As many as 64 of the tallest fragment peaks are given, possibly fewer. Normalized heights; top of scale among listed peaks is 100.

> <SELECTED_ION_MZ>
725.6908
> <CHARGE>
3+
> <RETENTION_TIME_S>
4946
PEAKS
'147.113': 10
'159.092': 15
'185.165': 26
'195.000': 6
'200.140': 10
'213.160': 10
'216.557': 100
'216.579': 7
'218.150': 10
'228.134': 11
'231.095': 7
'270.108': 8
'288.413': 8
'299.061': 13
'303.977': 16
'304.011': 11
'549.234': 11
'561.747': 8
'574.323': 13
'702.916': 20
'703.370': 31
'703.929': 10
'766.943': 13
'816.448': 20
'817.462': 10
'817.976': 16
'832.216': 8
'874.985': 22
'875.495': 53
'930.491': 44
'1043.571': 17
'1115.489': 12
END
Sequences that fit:
1) WNTDNTLGTEINIEDQIAK (0.90)
PTMs: none | Formula: C93H147N25O35 | Theoretical neutral mass: 2174.0491 Da | Mass error: +0.7 ppm | Explained intensity: 29% | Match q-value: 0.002 | Protein: Non-selective voltage-gated ion channel VDAC2 (vdac2, Q8AWD0) | Species: Danio rerio
What each peak is:
m/z 930.491: y8
m/z 703.370: y6
m/z 816.448: y7
m/z 1043.571: y9
m/z 159.092: immonium W
m/z 574.323: y5
m/z 200.140: y2-H2O
m/z 147.113: y1
m/z 218.150: y2

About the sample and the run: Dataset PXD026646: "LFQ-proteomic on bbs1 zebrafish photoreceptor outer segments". Sampled organism(s): Danio rerio. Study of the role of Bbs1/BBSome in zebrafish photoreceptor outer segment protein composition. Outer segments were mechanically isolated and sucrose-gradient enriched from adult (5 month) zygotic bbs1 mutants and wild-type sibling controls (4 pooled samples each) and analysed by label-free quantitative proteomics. Conditions of this sample: material: photoreceptor outer segments (retina); genotype: wild type sibling; time: adult, 5 months; extract: sucrose gradient enriched outer segments. Proteins were digested with trypsin. Run on Q Exactive HF, fragmented with HCD.